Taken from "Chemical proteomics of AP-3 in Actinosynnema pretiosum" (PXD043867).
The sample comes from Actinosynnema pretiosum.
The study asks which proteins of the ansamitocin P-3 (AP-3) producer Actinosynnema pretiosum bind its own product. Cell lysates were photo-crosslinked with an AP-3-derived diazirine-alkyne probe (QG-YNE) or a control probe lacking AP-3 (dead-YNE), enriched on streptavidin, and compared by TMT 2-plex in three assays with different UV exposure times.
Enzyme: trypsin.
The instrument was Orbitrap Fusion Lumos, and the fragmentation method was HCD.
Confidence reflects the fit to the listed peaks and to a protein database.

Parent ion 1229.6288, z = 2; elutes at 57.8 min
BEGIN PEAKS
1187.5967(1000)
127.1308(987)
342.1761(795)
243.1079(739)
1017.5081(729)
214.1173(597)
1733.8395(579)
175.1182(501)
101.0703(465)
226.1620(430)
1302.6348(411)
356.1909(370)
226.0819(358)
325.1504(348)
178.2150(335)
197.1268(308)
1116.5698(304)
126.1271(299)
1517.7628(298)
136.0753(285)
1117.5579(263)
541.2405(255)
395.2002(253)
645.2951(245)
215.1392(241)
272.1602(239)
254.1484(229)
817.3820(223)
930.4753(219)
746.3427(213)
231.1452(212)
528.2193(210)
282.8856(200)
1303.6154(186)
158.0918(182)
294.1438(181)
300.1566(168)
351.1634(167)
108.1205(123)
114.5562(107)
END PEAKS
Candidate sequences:
1. VNQIGTLSETLDAVSLATSYGYR [0.99]
Mods: none; Formula: C107H172N28O38; From protein: Enolase (eno, A0AA45R767); Location: 336-358; Taxon: Actinosynnema pretiosum; Observed mass: 2457.243 Da; Stretches of unproven order: V1-N2, I4-L11, S19-Y20, G21-Y22
Matched peaks: 175.1182 y1+; 395.2002 y3+; 645.2951 y5+; 746.3427 y6+; 817.3820 y7+; 930.4753 y8+; 1017.5081 y9+; 1116.5698 y10+; 1187.5967 y11+; 1302.6348 y12+; 214.1173 b2+; 342.1761 b3+; 158.0918 y1-NH3+; 541.2405 y4-NH3+; 325.1504 b3-NH3+; 197.1268 internal-TL-H2O; 215.1392 internal-TL; 243.1079 internal-NQ; 254.1484 internal-IGT-H2O; 272.1602 internal-IGT; 300.1566 internal-LDA; 356.1909 internal-NQI; 101.0703 imm Q; 136.0753 imm Y